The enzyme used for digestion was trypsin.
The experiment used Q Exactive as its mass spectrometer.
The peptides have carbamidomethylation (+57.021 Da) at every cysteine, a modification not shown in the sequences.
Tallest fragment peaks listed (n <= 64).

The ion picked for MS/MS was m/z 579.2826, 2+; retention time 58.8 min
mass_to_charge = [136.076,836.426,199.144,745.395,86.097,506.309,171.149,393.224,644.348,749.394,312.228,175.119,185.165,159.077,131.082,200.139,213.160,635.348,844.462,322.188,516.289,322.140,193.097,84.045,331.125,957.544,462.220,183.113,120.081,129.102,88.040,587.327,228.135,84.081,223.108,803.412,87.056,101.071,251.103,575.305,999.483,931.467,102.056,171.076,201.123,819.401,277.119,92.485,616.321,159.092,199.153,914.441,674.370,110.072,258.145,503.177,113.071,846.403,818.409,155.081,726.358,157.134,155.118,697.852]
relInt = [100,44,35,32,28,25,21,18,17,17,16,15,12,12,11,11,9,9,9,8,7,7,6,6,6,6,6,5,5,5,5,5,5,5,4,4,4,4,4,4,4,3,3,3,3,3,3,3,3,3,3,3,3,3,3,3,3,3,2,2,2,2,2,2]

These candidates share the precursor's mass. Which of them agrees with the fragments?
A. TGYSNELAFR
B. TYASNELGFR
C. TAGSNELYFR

The answer is A.

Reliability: 99%
Matched peaks: 136.076 immonium Y | 836.426 y_7 | 86.097 immonium L/I | 506.309 y_4 | 393.224 y_3 | 749.394 y_6 | 175.119 y_1 | 159.077 b_2 | 131.082 a_2 | 635.348 y_5 | 322.188 y_2 | 322.140 b_3 | 84.045 immonium E-H2O | 331.125 int(SNE) | 120.081 immonium F | 223.108 int(YS-CO) | 87.056 immonium N | 251.103 int(YS) | 999.483 y_8 | 102.056 immonium E | 819.401 y_7-NH3 | 818.409 y_7-H2O
Likely also present: VVLVTGAGGGLGR (2+, m/z 578.35): 199.144 b_2 | 312.228 b_3 | 516.289 y_6 | 587.327 y_7 | 644.348 y_8 | 745.395 y_9 | 844.462 y_10 | 957.544 y_11